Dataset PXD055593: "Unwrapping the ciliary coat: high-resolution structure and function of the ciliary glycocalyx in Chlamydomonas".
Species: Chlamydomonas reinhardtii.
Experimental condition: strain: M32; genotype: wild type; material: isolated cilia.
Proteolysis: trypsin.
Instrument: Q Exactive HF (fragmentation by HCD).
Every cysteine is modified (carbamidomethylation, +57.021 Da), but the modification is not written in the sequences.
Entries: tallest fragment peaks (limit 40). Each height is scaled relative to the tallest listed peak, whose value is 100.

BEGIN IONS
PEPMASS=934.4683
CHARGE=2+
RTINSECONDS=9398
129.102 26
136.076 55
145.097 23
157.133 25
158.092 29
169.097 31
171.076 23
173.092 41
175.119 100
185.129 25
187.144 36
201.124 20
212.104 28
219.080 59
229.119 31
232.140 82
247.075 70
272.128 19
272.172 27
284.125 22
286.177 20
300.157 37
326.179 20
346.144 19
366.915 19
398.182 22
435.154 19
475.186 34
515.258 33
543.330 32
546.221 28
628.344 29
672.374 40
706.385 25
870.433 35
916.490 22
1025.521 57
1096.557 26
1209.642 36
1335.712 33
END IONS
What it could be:
#1 DMVEALLAPYHLPADGR (confidence 0.99)
PTMs: none; Theoretical neutral mass: 1866.9298 Da; Precursor error: -4.2 ppm; Intensity explained: 64%; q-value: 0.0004; Organism: Chlamydomonas reinhardtii; Neutral mass: 1866.922 Da; Residues the ladder does not order: D1-M2, P9-H11, P13-D15
Fragment ions: {"y1": 175.12, "y2": 232.14, "y5": 515.26, "y6": 628.34, "y9": 1025.52, "y10": 1096.56, "y11": 1209.64, "b2": 247.08, "b3": 346.14, "b4": 475.19, "b5": 546.22, "y1-NH3": 158.09, "a2": 219.08, "internal AL-CO": 157.13, "internal AP": 169.10, "internal AL": 185.13, "internal VE-CO": 201.12, "internal VE": 229.12, "internal PAD": 284.13, "internal VEA": 300.16, "internal PYH": 398.18, "imm Y": 136.08}